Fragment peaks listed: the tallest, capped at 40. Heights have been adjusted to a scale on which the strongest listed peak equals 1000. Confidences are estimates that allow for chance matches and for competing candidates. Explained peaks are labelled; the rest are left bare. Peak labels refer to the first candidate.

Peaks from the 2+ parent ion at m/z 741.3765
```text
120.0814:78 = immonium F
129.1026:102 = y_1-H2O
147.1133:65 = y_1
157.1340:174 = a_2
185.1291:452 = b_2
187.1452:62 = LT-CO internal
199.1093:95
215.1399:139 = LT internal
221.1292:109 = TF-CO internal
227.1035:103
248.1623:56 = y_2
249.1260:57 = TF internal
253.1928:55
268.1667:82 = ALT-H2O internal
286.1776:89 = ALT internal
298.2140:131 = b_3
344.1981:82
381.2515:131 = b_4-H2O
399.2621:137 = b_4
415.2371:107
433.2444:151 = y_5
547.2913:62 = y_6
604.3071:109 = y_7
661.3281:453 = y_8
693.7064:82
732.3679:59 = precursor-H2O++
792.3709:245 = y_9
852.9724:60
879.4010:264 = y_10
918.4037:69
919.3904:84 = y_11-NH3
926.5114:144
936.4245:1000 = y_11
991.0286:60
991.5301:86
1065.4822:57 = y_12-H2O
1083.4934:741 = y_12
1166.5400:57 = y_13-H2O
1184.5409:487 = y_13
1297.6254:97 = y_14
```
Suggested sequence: LALTFGSMGGNGGATK (confident)
Mods: none
Theoretical neutral mass: 1480.7344 Da
Precursor mass error: +2.7 ppm
Protein: Flavodoxin:Beta-lactamase-like (MMP1135, Q6LY56)
Residues: 347-362
Taxon: Methanococcus maripaludis

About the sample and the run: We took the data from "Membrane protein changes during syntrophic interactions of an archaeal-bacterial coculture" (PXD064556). Organisms in this study: Nitratidesulfovibrio vulgaris str. Hildenborough and Methanococcus maripaludis S2. Digest: trypsin. MS instrument: Orbitrap Exploris 480 | fragmentation: HCD.